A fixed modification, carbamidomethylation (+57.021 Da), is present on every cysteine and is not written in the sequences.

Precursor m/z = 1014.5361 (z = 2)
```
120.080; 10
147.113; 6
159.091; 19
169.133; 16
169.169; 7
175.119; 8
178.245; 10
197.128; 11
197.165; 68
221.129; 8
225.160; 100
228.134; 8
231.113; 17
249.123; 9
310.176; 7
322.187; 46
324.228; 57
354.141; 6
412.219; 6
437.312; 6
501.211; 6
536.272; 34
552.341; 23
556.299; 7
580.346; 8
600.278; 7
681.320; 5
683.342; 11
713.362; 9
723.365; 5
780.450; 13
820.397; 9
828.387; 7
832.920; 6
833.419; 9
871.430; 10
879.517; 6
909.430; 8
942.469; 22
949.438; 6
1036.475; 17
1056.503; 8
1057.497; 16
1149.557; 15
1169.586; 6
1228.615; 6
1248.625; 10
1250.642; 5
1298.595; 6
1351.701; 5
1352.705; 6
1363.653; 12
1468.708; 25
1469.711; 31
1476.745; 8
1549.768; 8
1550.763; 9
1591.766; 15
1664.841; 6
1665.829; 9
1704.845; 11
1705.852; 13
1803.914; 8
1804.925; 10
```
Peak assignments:
  225.160 b2
  197.165 a2
  324.228 b3
  536.272 y4
  552.341 b5
  1036.475 y8
  1591.766 y13
  1149.557 y9
  1705.852 y14 iso1
  780.450 b7
  1363.653 y11
  683.342 y5
  1704.845 y14
  1248.625 y10
  120.080 imm F
  1804.925 y15 iso1
  820.397 y6
  1803.914 y15
  1476.745 y12
  310.176 y2
  949.438 y7
  437.312 b4
  501.211 int(SEHF)
  354.141 int(SEH)
  147.113 y1
  879.517 b8
Likeliest peptide: (+26)-VVVIDLDVISEHFPEYK
Match confidence: highly likely
Lower-ranked matches: none
Monoisotopic mass: 2027.0615 Da
Precursor mass error: -1.9 ppm
Matched intensity: 54%
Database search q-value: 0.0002
Taxon: Prevotella intermedia
Stretches of unproven order: V1-V2, P14-E15

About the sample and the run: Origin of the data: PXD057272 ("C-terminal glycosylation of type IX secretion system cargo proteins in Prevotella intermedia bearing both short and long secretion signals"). The sample comes from Prevotella intermedia ATCC 25611 = DSM 20706. Recorded for this sample: strain: ATCC 25611; medium: brain-heart infusion and tryptic soy broth with hemin, vitamin K and cysteine; time: 24 h growth. The protease here was trypsin. MS/MS acquired on Orbitrap Fusion Lumos.